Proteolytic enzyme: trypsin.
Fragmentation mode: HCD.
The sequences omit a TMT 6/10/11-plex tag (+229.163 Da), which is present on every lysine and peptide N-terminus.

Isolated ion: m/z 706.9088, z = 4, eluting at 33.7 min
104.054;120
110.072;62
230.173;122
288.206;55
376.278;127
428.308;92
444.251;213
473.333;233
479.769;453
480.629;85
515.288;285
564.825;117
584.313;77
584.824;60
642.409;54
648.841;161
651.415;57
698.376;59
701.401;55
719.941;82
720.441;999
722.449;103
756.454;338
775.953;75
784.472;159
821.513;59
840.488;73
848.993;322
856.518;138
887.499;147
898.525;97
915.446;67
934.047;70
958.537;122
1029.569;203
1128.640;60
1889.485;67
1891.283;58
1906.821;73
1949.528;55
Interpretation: GEILGGMAAVEQPEKPSAQPK
Match probability: 99%
PTMs: only the fixed ones
Monoisotopic mass: 2823.5773 Da
Bond coverage: 11 of 20
Order not fixed by the main ion series: G1-L4, P13-K15, P16-Q19
Peaks accounted for: {"y1": 376.278, "y2": 473.333, "y6": 856.518, "y9^2+": 720.441, "y9^3+": 480.629, "y10^2+": 784.472, "y11^2+": 848.993, "y12^2+": 898.525, "y13^2+": 934.047, "b4": 642.409, "b6": 756.454, "b7": 887.499, "b8": 958.537, "b9": 1029.569, "b10": 1128.640, "y10-NH3^2+": 775.953, "y11-NH3^2+": 840.488, "M immonium": 104.054, "cleaved tag": 230.173}